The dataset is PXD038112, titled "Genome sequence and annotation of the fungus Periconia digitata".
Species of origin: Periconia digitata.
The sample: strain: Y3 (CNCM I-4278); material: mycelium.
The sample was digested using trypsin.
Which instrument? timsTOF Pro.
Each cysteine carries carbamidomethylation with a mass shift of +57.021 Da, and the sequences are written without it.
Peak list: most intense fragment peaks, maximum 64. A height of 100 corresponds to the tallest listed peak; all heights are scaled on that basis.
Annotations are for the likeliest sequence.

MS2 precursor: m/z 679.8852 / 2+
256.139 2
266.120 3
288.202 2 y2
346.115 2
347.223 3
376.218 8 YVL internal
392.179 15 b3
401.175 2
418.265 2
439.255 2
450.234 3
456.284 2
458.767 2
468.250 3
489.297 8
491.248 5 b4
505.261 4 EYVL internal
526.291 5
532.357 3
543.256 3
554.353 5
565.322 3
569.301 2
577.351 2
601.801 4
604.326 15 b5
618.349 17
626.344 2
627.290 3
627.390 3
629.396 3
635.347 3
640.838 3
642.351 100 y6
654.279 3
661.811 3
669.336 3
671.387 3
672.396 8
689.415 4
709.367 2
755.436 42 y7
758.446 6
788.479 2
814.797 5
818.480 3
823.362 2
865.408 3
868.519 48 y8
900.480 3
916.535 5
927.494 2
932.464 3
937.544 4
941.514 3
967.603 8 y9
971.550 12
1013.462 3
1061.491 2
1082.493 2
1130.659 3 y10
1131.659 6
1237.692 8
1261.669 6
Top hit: VEYVLLPAGELR - almost certain, 99%
Elemental formula: C63H103N15O18
Precursor error: -3.5 ppm
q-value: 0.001
Protein: Tyrosine--tRNA ligase (PDIGIT_LOCUS8394, A0A9W4XKI3)
Protein positions: 314-325
Order not fixed by the main ion series: V1-E2, P7-E10, L11-R12